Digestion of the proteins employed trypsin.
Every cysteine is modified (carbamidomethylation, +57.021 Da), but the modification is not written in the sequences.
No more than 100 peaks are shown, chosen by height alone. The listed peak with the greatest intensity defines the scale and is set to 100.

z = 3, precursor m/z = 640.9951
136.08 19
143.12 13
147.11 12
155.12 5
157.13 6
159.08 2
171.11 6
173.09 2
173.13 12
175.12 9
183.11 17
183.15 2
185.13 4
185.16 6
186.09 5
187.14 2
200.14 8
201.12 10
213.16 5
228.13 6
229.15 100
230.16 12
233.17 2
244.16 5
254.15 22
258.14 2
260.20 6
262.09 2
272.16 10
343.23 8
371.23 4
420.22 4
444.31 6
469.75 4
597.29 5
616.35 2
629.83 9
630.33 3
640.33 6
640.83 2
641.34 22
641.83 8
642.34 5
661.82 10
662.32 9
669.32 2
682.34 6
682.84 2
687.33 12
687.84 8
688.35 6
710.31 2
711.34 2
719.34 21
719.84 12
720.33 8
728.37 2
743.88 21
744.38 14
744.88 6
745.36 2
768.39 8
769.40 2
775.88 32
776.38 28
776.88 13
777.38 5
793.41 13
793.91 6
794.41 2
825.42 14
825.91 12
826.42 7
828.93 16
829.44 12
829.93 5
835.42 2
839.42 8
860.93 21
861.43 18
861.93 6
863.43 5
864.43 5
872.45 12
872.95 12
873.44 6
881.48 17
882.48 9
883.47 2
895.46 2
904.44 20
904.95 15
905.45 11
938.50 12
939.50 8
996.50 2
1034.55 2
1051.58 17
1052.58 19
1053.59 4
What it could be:
  ISAVIDETM(ox)TVEGDLRR, probability 50%
  LSAVIDETM(ox)TVEGDLRR, probability 50%
These differ only by I and L, which have the same mass.
Observed mass: 1919.963 Da
Annotated peaks (top candidate):
- 775.88: y13^2
- 776.38: y13^2 iso1
- 254.15: b3-18
- 719.34: y12^2
- 860.93: y15^2
- 743.88: y13-64^2
- 904.44: y16^2
- 861.43: y15^2 iso1
- 183.11: b2-18
- 828.93: y15-64^2
- 904.95: y16^2 iso1
- 744.38: y13-64^2 iso1
- 825.42: y14^2
- 793.41: y14-64^2
- 776.88: y13^2 iso2
- 173.13: a2
- 719.84: y12^2 iso1
- 872.95: y16-64^2 iso1
- 829.44: y15-64^2 iso1
- 872.45: y16-64^2
- 687.33: y12-64^2
- 905.45: y16^2 iso2
- 201.12: b2
- 272.16: b3
- 661.82: y11^2
- 175.12: y1
- 629.83: y11-64^2
- 662.32: y11^2 iso1
- 720.33: y12^2 iso2
- 343.23: a4
- 687.84: y12-64^2 iso1
- 444.31: y3
- 861.93: y15^2 iso2
- 793.91: y14-64^2 iso1
- 744.88: y13-64^2 iso2
- 873.44: y16-64^2 iso2
- 829.93: y15-64^2 iso2
- 597.29: y10^2
- 777.38: y13^2 iso3
- 244.16: a3
- 371.23: b4
- 630.33: y11-64^2 iso1
- 258.14: SAV internal
- 616.35: y5